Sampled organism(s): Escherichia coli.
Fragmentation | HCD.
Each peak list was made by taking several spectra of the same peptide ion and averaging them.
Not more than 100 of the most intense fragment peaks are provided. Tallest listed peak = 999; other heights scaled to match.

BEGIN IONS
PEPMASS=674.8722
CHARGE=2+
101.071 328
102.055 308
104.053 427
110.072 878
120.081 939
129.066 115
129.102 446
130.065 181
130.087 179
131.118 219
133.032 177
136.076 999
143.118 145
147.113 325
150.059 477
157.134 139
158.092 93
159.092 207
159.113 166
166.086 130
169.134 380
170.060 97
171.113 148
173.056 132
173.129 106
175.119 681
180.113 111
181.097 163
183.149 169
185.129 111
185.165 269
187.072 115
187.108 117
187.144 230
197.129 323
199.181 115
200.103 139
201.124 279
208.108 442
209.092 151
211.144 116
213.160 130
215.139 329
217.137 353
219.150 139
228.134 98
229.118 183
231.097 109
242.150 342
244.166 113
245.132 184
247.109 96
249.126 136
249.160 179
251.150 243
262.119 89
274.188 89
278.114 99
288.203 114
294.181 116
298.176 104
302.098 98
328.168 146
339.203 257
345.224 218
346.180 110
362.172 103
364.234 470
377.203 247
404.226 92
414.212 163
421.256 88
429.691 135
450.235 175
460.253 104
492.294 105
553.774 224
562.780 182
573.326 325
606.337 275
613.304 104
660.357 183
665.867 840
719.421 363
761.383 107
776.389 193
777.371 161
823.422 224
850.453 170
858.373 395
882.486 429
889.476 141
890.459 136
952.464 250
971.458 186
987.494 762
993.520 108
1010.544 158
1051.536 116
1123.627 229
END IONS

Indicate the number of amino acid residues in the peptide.
Peptide length = 11 residues.

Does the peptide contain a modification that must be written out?
None.

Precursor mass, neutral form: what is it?
Using (m/z − 1.00728) × 2, the mass is 1347.730 Da.

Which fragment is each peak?
m/z 175.12: y1
m/z 274.19: y2
m/z 421.26: y3
m/z 492.29: y4
m/z 606.34: y5
m/z 719.42: y6
m/z 882.49: y7
m/z 1010.54: y8
m/z 1123.63: y9
m/z 339.20: b3
m/z 158.09: y1-NH3
m/z 404.23: y3-NH3
m/z 993.52: y8-NH3
m/z 208.11: b2-H2O
m/z 209.09: b2-NH3
m/z 450.24: b4-NH3
m/z 613.30: b5-NH3
m/z 101.07: a1
m/z 665.87: prec-H2O++
m/z 120.08: imm F
m/z 136.08: imm Y

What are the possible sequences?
{"QPLQYLNAFVR": "almost certain, 99%"}

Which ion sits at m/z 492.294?
The signal at m/z 492.294 is annotated y4: the last 4 residues (AFVR), charge 1+.

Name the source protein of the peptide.
Ribosomal protein S12 methylthiotransferase accessory factor YcaO (ycaO, P75838), residues 520 to 530.